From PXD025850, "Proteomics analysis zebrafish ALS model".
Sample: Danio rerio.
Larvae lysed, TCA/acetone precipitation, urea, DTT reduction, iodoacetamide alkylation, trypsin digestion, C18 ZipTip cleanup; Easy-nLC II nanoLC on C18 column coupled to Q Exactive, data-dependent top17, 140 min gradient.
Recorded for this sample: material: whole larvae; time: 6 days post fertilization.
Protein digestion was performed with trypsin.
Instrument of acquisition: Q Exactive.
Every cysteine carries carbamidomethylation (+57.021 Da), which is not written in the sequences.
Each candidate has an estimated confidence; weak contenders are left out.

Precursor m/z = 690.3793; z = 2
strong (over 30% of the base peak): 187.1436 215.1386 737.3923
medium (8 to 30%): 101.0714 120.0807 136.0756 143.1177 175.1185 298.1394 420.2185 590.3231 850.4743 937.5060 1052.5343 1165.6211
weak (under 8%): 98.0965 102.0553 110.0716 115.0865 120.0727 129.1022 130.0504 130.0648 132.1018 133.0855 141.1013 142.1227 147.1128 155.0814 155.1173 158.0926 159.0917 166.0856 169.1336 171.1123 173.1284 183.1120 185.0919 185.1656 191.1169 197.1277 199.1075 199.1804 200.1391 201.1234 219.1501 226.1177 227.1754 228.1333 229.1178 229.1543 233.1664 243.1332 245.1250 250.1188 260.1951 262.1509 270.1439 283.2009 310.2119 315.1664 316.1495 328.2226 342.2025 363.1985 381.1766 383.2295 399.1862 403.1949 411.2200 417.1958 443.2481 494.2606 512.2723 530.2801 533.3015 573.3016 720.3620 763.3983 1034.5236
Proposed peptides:
1) TLLDSIFGIGTSR (high, 99%)
Elemental formula: C61H102N16O20
Theoretical neutral mass: 1378.7456 Da
Precursor error: -1.1 ppm
Protein: IgGFc-binding protein (si:dkey-65b12.6, A0A8M6YYG1)
Order taken from the database: T1-L2
Interpreted peaks:
187.14	a2
215.14	b2
737.39	y7
120.08	Imm-F
1052.53	y10
590.32	y6
1165.62	y11
937.51	y9
420.22	y4
175.12	y1
850.47	y8
143.12	internal-GI-CO
298.14	internal-LDS-H2O
201.12	internal-SI
199.18	internal-LL-CO
173.13	internal-SI-CO
229.12	internal-LD
316.15	internal-LDS
262.15	y2
197.13	b2-H2O
512.27	b5-H2O
363.20	y3
328.22	b3
171.11	internal-GI
227.18	internal-LL
183.11	internal-SI-H2O
342.20	internal-LLD
245.13	y2-NH3
533.30	y5
228.13	internal-GIG
443.25	b4
310.21	b3-H2O
573.30	y6-NH3
1034.52	y10-H2O
530.28	b5
403.19	y4-NH3
720.36	y7-NH3
158.09	y1-NH3